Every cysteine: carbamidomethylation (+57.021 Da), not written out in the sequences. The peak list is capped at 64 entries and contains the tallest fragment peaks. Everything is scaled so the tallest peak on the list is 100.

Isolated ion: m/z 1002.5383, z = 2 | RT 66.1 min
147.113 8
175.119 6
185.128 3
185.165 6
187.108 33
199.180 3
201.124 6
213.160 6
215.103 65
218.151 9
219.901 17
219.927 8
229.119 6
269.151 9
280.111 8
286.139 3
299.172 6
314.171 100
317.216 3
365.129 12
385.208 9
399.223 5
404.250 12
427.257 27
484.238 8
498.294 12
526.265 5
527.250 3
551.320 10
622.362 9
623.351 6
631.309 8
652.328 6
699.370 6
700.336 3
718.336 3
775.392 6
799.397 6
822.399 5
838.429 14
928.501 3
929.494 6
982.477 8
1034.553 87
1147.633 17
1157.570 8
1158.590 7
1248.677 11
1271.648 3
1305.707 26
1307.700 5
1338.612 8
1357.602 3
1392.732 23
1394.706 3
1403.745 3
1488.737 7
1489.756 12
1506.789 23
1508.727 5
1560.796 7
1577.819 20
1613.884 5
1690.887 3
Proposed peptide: DVVIANSGTLPVSEAFSVAK (very high)
Mods: none
Elemental formula: C89H146N22O30
Calculated monoisotopic mass: 2003.0575 Da
Backbone bonds with an ion: 16 of 19
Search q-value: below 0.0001
Order taken from the database: D1-V2, P11-V12, S13-E14
Ions assigned: 147.113 y1; 185.128 int. IA; 185.165 int. VI-CO; 187.108 a2; 201.124 y2-NH3; 213.160 int. VI; 215.103 b2; 218.151 y2; 299.172 int. IAN; 314.171 b3; 317.216 y3; 404.250 y4; 427.257 b4; 484.238 int. PVSEA; 498.294 b5; 551.320 y5; 622.362 y6; 631.309 int. PVSEAF; 699.370 b7; 838.429 y8; 1034.553 y10; 1147.633 y11; 1248.677 y12; 1305.707 y13; 1392.732 y14; 1489.756 y15-NH3; 1506.789 y15; 1560.796 y16-NH3; 1577.819 y16; 1690.887 y17

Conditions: The sample originates from Drosophila melanogaster. Conditions of this sample: material: flight muscle. The proteins were cleaved with trypsin. Peptides were fragmented with HCD and the spectra were recorded on Q Exactive HF.